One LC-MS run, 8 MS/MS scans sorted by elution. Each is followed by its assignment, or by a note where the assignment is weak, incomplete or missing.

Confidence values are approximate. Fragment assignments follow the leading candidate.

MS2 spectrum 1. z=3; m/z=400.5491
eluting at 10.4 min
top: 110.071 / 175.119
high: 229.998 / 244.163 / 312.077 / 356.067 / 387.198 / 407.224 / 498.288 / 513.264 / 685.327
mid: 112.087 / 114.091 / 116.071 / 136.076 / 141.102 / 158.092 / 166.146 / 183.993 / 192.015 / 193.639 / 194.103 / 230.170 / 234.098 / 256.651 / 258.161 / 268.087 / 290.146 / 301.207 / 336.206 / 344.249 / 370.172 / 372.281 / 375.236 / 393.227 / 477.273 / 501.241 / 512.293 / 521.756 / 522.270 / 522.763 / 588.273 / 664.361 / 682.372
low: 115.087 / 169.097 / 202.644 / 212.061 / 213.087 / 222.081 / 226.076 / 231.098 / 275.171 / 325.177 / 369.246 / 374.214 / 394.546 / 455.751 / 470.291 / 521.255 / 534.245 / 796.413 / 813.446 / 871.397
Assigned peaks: Imm-R-NH3 at 112.09 | y(1)-NH3 at 158.09 | y(1) at 175.12 | b(1)^2 at 193.64 | y(3)^2 at 194.10 | internal PD at 213.09 | tag ion at 230.17 | b(2)^2 at 258.16 | y(2) at 290.15 | y(3)-NH3 at 370.17 | y(3) at 387.20 | p-H2O^3 at 394.55 | b(5)^2 at 407.22 | b(6)^2 at 455.75 | b(2)-NH3 at 498.29 | y(4) at 501.24 | b(7)^2 at 513.26 | y(5) at 588.27 | b(4)-NH3 at 682.37 | y(6) at 685.33 | b(5)-NH3 at 796.41 | b(5) at 813.45
Potential peptides: {"(+229.16)-REPSNPDR": 0.99}
Molecular formula: C46[13C]4H83N16[15N]O17 | Precursor error: -0.2 ppm | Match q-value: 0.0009 | Source protein: Eukaryotic translation initiation factor 4B (Eif4b, Q8BGD9) | Location: 128-135 | Order taken from the database: none

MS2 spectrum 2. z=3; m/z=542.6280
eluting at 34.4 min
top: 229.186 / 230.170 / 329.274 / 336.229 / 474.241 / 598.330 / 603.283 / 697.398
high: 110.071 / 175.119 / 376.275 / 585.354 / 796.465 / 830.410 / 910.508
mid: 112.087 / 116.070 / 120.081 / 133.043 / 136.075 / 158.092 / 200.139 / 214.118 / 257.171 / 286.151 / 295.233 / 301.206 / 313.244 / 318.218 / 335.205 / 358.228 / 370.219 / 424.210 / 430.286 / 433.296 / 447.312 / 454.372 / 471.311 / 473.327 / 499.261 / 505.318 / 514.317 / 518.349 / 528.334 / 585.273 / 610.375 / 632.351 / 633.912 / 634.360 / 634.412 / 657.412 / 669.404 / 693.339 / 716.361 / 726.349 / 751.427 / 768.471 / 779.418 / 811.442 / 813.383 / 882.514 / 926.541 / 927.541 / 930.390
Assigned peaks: Imm-R-NH3 at 112.09 | y(1)-NH3 at 158.09 | y(1) at 175.12 | b(2) at 214.12 | y(2)-NH3 at 286.15 | b(3) at 370.22 | y(4) at 474.24 | internal NRID at 499.26 | y(5)-H2O at 585.27 | b(5) at 598.33 | y(5) at 603.28 | a(6) at 669.40 | b(6) at 697.40 | y(6) at 716.36 | a(7) at 768.47 | b(7) at 796.47 | y(7)-NH3 at 813.38 | y(7) at 830.41 | a(8) at 882.51 | b(8) at 910.51
Potential peptides: {"VNRIDVVNLEGNQR": 0.99}
Molecular formula: C67H116N24O23 | Precursor error: -1.4 ppm | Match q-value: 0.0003 | Source protein: Low-density lipoprotein receptor-related protein 2 (Lrp2, A2ARV4) | Location: 487-500 | Order taken from the database: V1-N2, I4-D5, G11-Q13

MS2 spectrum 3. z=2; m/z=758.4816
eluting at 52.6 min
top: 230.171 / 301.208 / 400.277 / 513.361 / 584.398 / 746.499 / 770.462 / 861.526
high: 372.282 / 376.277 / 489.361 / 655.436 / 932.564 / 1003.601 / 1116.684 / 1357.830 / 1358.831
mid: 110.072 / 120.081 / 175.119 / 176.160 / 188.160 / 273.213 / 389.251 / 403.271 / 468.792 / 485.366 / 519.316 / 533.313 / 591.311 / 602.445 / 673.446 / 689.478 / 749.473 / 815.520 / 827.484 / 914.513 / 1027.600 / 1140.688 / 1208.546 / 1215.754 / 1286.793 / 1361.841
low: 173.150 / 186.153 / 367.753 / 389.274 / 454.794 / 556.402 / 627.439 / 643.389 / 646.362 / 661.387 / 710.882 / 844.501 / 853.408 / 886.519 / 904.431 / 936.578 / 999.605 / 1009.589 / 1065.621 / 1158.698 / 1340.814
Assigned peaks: tag ion at 230.17 | a(1) at 273.21 | b(1) at 301.21 | a(2) at 372.28 | y(1) at 376.28 | b(2) at 400.28 | a(3) at 485.37 | y(2) at 489.36 | b(3) at 513.36 | a(4) at 556.40 | b(4) at 584.40 | y(3) at 602.45 | a(5) at 627.44 | b(5) at 655.44 | y(4) at 689.48 | y(5) at 746.50 | p-H2O^2 at 749.47 | b(6) at 770.46 | b(7) at 827.48 | y(6)-NH3 at 844.50 | y(6) at 861.53 | a(8) at 886.52 | b(8) at 914.51 | y(7) at 932.56 | a(9) at 999.61 | y(8) at 1003.60 | b(9)-H2O at 1009.59 | b(9) at 1027.60 | y(9) at 1116.68 | b(10) at 1140.69 | y(10) at 1215.75
Potential peptides: {"(+229.16)-AVLAAN(+0.98)GSILK(+229.16)": 0.99}
Molecular formula: C63[13C]8H124N14[15N]2O19 | Precursor error: +3.2 ppm | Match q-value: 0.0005 | Order taken from the database: none

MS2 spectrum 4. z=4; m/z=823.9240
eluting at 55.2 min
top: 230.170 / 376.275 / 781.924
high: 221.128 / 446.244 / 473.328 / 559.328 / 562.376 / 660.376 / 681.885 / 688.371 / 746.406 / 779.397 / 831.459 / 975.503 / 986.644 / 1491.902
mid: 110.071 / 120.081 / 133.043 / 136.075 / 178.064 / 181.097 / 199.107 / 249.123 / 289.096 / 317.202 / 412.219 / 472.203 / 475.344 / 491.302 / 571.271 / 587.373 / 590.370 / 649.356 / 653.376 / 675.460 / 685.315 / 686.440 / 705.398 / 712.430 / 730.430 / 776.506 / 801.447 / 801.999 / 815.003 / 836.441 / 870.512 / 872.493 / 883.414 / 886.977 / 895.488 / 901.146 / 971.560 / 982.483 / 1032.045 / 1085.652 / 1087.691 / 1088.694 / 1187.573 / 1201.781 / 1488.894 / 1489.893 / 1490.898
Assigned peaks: Imm-F at 120.08 | Imm-C(cam) at 133.04 | a(2) at 221.13 | tag ion at 230.17 | b(2) at 249.12 | y(1) at 376.28 | internal PTVN at 412.22 | internal PSTGE at 472.20 | y(2) at 491.30 | internal PSTGEV at 571.27 | y(3) at 590.37 | y(7)^2 at 653.38 | y(8)^2 at 681.89 | y(14)^3 at 688.37 | y(4) at 705.40 | y(9)^2 at 746.41 | y(10)^2 at 781.92 | y(11)^2 at 831.46 | y(12)-NH3^2 at 886.98 | y(12)^2 at 895.49 | y(13)^2 at 975.50 | y(14)^2 at 1032.05
Potential peptides: {"TFPTVNPSTGEVIC(+57.02)QVAEGNK(+229.16)EDVDK(+229.16)": 0.99}
Molecular formula: C136[13C]8H232N34[15N]2O49S | Precursor error: -0.9 ppm | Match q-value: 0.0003 | Source protein: Aldehyde dehydrogenase, mitochondrial (Aldh2, P47738) | Location: 55-80 | Order taken from the database: T1-F2, P3-V12, N20-E22

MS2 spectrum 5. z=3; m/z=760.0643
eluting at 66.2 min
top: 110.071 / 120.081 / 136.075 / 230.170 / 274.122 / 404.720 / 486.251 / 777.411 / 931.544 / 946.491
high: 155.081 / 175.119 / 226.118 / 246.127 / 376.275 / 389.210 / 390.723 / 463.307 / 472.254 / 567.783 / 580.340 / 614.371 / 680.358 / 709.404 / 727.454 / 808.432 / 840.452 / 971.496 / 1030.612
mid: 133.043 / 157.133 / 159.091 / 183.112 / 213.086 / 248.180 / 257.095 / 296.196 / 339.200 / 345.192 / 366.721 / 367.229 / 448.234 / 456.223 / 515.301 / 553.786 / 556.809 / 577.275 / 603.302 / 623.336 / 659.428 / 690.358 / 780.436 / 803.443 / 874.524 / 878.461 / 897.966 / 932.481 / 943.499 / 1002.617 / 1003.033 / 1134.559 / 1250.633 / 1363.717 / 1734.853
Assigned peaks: Imm-F at 120.08 | Imm-C(cam) at 133.04 | y(1) at 175.12 | tag ion at 230.17 | a(2) at 246.13 | b(2) at 274.12 | y(3) at 448.23 | y(4) at 577.28 | y(5) at 690.36 | y(9)^2 at 709.40 | y(6) at 803.44 | y(11)^2 at 840.45 | y(12)^2 at 897.97 | y(7) at 932.48 | y(13)^2 at 946.49 | y(14)^2 at 1003.03
Potential peptides: {"LC(+57.02)LPDFDK(+229.16)QELLEC(+57.02)IR": 0.99}
Molecular formula: C97[13C]4H165N24[15N]O30S2 | Precursor error: +0.5 ppm | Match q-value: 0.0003 | Order taken from the database: L1-C2, F6-D7, K8-Q9, C14-I15

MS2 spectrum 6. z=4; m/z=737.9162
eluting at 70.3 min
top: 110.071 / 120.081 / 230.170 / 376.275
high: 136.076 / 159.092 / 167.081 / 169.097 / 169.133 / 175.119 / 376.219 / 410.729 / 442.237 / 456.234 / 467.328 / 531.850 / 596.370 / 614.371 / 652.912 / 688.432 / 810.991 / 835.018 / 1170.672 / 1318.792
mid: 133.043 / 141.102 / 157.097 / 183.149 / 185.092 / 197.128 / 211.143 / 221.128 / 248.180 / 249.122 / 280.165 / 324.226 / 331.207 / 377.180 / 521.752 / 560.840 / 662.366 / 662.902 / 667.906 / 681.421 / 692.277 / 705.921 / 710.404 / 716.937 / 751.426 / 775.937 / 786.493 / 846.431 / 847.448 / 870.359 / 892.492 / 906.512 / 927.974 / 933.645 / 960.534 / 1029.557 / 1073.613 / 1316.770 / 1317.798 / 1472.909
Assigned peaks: Imm-F at 120.08 | Imm-Y at 136.08 | a(2) at 221.13 | tag ion at 230.17 | b(2) at 249.12 | y(1) at 376.28 | b(3) at 377.18 | y(4)^2 at 467.33 | y(5)^2 at 531.85 | y(6)^2 at 596.37 | y(7)^2 at 652.91 | y(8)^2 at 688.43 | y(10)^2 at 786.49 | y(11)^2 at 835.02 | b(7) at 870.36 | y(4) at 933.65 | y(9) at 1472.91
Potential peptides: {"TFQYQDSLPSLPVPALEESLK(+229.16)K(+229.16)": 0.99}
Molecular formula: C130[13C]8H220N28[15N]2O40 | Precursor error: +1.5 ppm | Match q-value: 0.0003 | Source protein: Peroxisomal carnitine O-octanoyltransferase (Crot, Q9DC50) | Location: 13-34 | Order taken from the database: T1-F2, Y4-S7, L8-L11, S19-K21

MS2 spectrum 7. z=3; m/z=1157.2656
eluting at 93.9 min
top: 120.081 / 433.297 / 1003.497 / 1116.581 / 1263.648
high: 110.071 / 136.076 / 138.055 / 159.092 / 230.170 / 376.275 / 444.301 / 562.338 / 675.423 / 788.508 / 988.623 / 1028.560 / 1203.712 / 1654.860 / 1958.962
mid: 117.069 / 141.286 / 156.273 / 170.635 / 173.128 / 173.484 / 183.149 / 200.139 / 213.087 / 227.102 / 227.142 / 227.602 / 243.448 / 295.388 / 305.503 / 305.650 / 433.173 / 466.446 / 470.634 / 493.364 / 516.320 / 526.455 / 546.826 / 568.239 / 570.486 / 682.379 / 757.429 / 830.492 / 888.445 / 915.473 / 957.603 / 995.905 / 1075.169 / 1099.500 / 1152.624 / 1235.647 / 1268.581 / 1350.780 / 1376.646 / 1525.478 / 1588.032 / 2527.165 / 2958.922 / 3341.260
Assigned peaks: Imm-F at 120.08 | Imm-Y at 136.08 | Imm-W at 159.09 | tag ion at 230.17 | y(1) at 376.28 | y(2) at 433.30 | b(2) at 444.30 | y(3) at 562.34 | y(4) at 675.42 | b(5) at 757.43 | y(5) at 788.51 | y(7) at 988.62 | b(7) at 1003.50 | b(8) at 1116.58 | y(9) at 1203.71 | a(9) at 1235.65 | b(9) at 1263.65 | y(10) at 1350.78
Potential peptides: {"(+229.16)-LTPSEMDLFP(+15.99)DYGYGWFNTSLLLEGK(+229.16) with an M+2 precursor": 0.75, "(+229.16)-LTPSEMDLFPDYGYGW(+15.99)FNTSLLLEGK(+229.16) with an M+2 precursor": 0.10}
The peaks do not settle the modification site.
Source protein: D-amino-acid oxidase (Dao, P18894) | Location: 116-141

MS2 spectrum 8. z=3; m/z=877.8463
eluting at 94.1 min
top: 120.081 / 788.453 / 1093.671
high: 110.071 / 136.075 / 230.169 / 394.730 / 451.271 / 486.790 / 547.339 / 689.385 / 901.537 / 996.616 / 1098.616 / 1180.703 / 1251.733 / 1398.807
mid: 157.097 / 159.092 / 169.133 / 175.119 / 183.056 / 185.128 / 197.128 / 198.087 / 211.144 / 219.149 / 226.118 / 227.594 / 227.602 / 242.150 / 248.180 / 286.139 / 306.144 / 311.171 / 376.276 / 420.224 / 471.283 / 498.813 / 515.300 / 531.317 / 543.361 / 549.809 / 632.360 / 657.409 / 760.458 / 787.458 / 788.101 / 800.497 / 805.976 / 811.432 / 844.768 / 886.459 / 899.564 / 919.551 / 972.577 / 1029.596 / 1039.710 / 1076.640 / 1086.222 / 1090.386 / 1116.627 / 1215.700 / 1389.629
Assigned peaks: Imm-F at 120.08 | y(1) at 175.12 | tag ion at 230.17 | internal IAG at 242.15 | internal FAS at 306.14 | y(10)^2 at 498.81 | b(3) at 531.32 | y(5) at 543.36 | b(4) at 632.36 | b(5) at 689.39 | a(6) at 760.46 | b(6) at 788.45 | y(8) at 800.50 | y(9) at 899.56 | b(7) at 901.54 | b(8) at 972.58 | y(10) at 996.62 | b(9) at 1029.60 | b(10)-H2O at 1098.62 | b(10) at 1116.63 | b(11) at 1215.70
Potential peptides: {"(+229.16)-GMLTGVIAGSVFASP(+15.99)PVGSILAAIR with an M+2 precursor": 0.90}
Molecular formula: C116[13C]4H202N29[15N]O33S | Source protein: Triokinase/FMN cyclase (Tkfc, Q8VC30) | Location: 70-94 | Order taken from the database: G1-L3, F12-P15, G18-I20, L21-I24

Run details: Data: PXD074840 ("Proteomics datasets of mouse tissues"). Origin (species): Mus musculus. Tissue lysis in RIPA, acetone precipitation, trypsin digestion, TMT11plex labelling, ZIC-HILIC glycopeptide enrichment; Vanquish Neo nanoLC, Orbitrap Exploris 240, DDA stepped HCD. Sample conditions: strain: C57BL/6N; sex: male and female mixed in TMT set. The digest was prepared with trypsin. The peptide ions were fragmented by HCD; the mass spectrometer was Orbitrap Exploris 240.